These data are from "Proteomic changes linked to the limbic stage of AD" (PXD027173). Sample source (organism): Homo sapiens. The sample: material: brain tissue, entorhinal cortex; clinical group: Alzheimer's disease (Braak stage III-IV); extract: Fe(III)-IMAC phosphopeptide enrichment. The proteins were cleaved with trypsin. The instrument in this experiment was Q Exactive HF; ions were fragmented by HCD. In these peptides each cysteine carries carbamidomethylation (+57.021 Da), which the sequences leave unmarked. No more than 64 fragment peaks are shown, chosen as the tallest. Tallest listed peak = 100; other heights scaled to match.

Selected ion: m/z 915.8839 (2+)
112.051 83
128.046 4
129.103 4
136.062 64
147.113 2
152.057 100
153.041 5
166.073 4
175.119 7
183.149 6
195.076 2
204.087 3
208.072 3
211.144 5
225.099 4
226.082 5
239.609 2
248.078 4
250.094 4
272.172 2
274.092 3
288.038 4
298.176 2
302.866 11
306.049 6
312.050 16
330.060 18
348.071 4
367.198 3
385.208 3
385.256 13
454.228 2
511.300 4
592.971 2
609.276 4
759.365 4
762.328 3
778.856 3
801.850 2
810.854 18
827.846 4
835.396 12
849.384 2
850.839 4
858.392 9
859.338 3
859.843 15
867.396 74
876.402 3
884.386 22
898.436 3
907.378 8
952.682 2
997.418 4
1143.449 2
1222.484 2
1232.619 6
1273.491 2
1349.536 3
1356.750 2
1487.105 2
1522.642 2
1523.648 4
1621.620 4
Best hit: LPSSSSEM[Oxidation]GSQDGS[Phospho]PLR (confidence 90%)
Error: +1.6 ppm
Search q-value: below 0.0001
Protein: Glutathione hydrolase 7 (GGT7, Q9UJ14)
Location: 70-86
Protein's organism: Homo sapiens
Residues whose order the peaks leave open: S5-E7, M8-D12, G13-S14, P15-L16
Marked peaks: 385.256 y3 | 175.119 y1 | 183.149 a2 | 211.144 b2 | 511.300 y5-H3PO4 | 609.276 y5 | 1523.648 y15-H3PO4 iso1 | 898.436 y9-H3PO4 | 859.338 y16²⁺ | 367.198 b4-H2O | 385.208 b4 | 1222.484 b12 | 298.176 b3 | 454.228 b5-H2O | 1143.449 y10 | 1522.642 y15-H3PO4